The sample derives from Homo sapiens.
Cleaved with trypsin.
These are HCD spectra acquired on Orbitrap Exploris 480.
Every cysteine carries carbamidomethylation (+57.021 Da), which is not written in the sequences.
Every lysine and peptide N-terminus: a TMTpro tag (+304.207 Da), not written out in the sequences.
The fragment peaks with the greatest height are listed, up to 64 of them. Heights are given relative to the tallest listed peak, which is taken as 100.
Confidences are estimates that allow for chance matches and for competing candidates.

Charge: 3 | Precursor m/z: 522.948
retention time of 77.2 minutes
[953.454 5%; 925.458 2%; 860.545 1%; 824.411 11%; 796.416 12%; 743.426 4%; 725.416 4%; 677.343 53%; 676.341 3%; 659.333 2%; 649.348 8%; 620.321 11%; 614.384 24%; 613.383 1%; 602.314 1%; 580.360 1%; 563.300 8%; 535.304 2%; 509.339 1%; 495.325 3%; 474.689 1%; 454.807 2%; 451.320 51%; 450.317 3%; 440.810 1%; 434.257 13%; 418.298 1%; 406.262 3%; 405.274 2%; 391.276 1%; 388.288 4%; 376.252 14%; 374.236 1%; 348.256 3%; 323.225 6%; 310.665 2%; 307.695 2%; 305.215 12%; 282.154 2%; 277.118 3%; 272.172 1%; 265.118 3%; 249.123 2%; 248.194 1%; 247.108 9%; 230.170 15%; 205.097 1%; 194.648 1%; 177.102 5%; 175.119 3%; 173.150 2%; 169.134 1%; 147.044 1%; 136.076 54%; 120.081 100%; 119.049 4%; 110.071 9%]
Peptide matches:
#1 EEGGFEYK - 0.99
Mods: only the fixed ones
Theoretical neutral mass: 1565.8223 Da
Explained intensity: 79%
Backbone bonds with an ion: 7 of 7
Precursor neutral mass: 1565.822 Da
Order not fixed by the main ion series: none
Interpreted peaks:
mz,ion
120.081,imm F
136.076,imm Y
177.102,internal GF-CO
205.097,internal GF
249.123,internal FE-CO
277.118,internal FE
305.215,whole tag
307.695,y2^2
406.262,a1
434.257,b1
451.320,y1
535.304,a2
563.300,b2
602.314,b3-H2O
614.384,y2
620.321,b3
649.348,a4
659.333,b4-H2O
677.343,b4
725.416,y3-H2O
743.426,y3
796.416,a5
824.411,b5
925.458,a6
953.454,b6